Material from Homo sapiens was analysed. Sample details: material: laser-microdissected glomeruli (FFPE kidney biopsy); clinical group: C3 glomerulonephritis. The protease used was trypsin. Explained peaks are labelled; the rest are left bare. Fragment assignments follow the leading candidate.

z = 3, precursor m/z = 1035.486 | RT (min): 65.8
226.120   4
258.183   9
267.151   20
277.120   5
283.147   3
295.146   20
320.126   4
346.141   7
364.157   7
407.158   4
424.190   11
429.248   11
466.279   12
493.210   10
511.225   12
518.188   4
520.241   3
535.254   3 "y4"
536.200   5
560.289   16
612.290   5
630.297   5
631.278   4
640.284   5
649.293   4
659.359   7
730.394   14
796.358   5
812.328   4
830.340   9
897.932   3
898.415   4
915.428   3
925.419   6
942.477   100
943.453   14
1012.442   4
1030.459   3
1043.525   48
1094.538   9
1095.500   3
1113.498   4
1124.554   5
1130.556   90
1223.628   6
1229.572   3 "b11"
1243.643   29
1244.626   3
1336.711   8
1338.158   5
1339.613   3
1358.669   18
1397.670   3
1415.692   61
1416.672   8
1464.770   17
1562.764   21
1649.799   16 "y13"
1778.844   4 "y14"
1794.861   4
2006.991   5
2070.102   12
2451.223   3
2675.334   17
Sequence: FGYGYGPYQPVPEQPLYPQPYQPQYQ
Confidence: 50%
Alternatives: M[+15.9949]LDC[+57.0215]C[+57.0215]HSFC[+57.0215]VEC[+57.0215]LAHLSLVTPARRR, probability 5%; something unlisted, probability 45%
Neutral mass: 3103.436 Da